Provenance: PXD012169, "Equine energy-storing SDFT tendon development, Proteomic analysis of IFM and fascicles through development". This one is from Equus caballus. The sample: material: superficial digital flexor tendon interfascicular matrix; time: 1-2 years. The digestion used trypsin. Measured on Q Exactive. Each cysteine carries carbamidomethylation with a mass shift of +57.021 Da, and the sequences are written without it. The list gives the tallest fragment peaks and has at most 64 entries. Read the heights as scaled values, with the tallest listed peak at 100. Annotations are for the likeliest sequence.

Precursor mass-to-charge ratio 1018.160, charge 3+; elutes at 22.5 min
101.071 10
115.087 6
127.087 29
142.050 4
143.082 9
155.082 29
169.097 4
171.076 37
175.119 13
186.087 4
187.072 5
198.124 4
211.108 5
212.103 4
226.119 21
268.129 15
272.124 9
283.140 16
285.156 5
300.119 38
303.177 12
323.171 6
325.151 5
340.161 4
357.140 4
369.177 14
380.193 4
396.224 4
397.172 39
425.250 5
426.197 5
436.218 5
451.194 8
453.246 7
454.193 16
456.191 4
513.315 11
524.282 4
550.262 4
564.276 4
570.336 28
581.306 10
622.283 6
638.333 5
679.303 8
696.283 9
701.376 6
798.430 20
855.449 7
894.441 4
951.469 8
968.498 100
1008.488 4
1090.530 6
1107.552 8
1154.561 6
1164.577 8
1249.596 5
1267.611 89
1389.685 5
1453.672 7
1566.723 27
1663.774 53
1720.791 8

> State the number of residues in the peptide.
The peptide has 33 residues.

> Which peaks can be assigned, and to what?
mz,ion
101.07,immonium Q
127.09,a2
143.08,internal-P[+15.9949]G-CO
155.08,b2
169.10,internal-PA
171.08,internal-P[+15.9949]G
175.12,y1
186.09,internal-QG
187.07,internal-GE
198.12,internal-PQ-CO
211.11,internal-PP[+15.9949]
226.12,internal-PQ
268.13,internal-GPP[+15.9949]
283.14,b3
300.12,internal-P[+15.9949]GE
303.18,y3
323.17,internal-PAGP
325.15,internal-GPP[+15.9949]G
340.16,b4
357.14,internal-GEP[+15.9949]G
396.22,internal-PQGL
397.17,internal-PP[+15.9949]GE
425.25,a5
436.22,b5-NH3
453.25,b5
456.19,internal-P[+15.9949]GPMG
513.32,y5
524.28,internal-PQGLQ
564.28,b6-NH3
570.34,y6
581.31,b6
701.38,y7
798.43,y8
855.45,y9
894.44,b9
951.47,b10
968.50,y10
1008.49,b11
1090.53,b12-NH3
1107.55,b12
1154.56,y12
1164.58,b13
1249.60,y13-H2O
1267.61,y13
1389.69,b16
1453.67,y15
1566.72,y16
1663.77,y17
1720.79,y18

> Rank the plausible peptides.
GPQGLQGQQGGVGPAGPP[+15.9949]GEP[+15.9949]GEP[+15.9949]GPMGPIGAR
How sure: 90%